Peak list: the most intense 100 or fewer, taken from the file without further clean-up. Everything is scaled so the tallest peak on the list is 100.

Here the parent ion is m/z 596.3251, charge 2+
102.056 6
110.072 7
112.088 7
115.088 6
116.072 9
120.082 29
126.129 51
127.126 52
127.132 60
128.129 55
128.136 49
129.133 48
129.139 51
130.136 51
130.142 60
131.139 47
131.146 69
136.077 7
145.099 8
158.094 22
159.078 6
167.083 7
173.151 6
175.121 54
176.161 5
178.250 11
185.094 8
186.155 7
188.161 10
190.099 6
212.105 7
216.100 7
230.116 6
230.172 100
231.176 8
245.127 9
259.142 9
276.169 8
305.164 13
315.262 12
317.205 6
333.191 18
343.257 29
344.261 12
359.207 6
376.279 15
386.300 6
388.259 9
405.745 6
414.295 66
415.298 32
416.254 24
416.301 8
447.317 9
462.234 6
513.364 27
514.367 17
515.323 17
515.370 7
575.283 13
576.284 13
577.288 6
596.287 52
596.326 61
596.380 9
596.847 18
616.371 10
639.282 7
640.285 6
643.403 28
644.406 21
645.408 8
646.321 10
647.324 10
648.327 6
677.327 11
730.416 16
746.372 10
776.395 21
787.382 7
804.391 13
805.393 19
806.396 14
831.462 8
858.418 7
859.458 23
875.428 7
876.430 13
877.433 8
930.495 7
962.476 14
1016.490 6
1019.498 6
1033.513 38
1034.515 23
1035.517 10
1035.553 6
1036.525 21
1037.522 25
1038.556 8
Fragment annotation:
| m/z | ion |
|---|---|
| 175.121 | y1 |
| 333.191 | y3 |
| 462.234 | y4 |
| 677.327 | y6 |
| 776.395 | y7 |
| 416.254 | b1 |
| 515.323 | b2 |
| 616.371 | b3 |
| 730.416 | b4 |
| 859.458 | b5 |
| 930.495 | b6 |
| 158.094 | y1-17 |
| 245.127 | y2-17 |
| 388.259 | a1 |
| 831.462 | a5 |
| 596.326 | precursor^2+ |
| 102.056 | imm. E |
| 112.088 | imm. R-17 |
| 230.172 | whole tag |
| 126.129 | tag reporter |
| 127.126 | tag reporter |
| 127.132 | tag reporter |
| 128.129 | tag reporter |
| 128.136 | tag reporter |
| 129.133 | tag reporter |
| 129.139 | tag reporter |
| 130.136 | tag reporter |
| 130.142 | tag reporter |
| 131.139 | tag reporter |
| 131.146 | tag reporter |
| 231.176 | whole tag isotope |
Top candidate: (tmt)-WVTNEASR - high
PTMs: a TMT 6/10/11-plex tag on the N-terminus
Chemical formula: C49[13C]4H83N14[15N]O16
Theoretical neutral mass: 1190.6247 Da
Error: +9.2 ppm
Intensity explained: 53%
Cleavages seen: 7 of 7
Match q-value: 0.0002
Organism: Desulfitobacterium hafniense
Measured neutral mass: 1190.636 Da
Order not shown by the fragments: none

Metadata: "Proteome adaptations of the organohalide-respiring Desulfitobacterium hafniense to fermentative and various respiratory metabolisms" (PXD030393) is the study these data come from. The sample derives from Desulfitobacterium hafniense DCB-2. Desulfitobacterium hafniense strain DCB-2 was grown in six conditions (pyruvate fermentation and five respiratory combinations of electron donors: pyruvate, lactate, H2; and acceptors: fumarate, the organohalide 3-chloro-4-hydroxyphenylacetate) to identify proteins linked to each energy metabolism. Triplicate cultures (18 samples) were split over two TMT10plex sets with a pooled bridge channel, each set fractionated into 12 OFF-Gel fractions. Cleaved with trypsin. The spectra come from Orbitrap Fusion Lumos, and fragmentation was by HCD.